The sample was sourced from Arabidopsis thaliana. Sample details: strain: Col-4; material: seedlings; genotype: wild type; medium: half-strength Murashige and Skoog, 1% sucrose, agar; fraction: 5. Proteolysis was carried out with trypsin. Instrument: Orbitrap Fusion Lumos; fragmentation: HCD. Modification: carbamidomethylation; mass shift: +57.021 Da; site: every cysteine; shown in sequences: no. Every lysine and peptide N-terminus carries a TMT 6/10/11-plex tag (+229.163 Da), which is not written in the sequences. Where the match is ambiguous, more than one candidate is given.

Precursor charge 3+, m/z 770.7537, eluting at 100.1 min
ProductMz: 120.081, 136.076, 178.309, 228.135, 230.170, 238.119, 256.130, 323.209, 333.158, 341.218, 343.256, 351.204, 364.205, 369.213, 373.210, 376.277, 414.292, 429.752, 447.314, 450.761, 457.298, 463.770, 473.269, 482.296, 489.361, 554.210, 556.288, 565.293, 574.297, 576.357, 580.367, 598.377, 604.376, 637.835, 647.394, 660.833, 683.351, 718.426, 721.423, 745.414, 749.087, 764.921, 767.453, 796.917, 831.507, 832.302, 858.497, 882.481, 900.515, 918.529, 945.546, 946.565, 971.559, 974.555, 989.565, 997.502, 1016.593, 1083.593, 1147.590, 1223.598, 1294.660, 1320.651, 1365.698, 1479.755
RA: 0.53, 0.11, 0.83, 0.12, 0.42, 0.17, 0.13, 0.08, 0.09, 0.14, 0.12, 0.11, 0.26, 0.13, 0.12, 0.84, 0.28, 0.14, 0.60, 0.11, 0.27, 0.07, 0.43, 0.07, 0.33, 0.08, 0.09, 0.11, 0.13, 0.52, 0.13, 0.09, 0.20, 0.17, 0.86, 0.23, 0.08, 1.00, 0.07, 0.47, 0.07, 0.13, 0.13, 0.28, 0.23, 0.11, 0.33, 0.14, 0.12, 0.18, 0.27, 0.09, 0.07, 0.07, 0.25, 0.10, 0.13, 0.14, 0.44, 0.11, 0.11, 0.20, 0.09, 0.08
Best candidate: IAPSM(ox)LSSDFANLAAEAK
Reliability: very strong
Also possible: nothing close
Modifications: oxidation on M5 | Formula: C96[13C]8H170N22[15N]2O32S | Precursor mass error: +2.2 ppm | Explained intensity: 53% | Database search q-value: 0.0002
Interpreted peaks:
376.277  y1
447.314  y2
576.357  y3
647.394  y4
718.426  y5
1016.593  y8
343.256  b1
414.292  b2
598.377  b4
745.414  b5
858.497  b6
1147.590  b9
1294.660  b10
1365.698  b11
351.204  y5-NH3^2+
580.367  b4-H2O
1083.593  b9-CH4SO
228.135  int. NL
238.119  int. APS-H2O
256.130  int. APS
333.158  int. FAN
120.081  immonium F
230.170  whole tag
Further peaks fit a co-eluting peptide: NIFNLSAPGTIICQPPEDDYDLK [z=4] - b2 457.298, y2 489.361, y4 767.453, y5 882.481, b6 918.529, b7 989.565, y6 997.502, y8 1223.598, y9 1320.651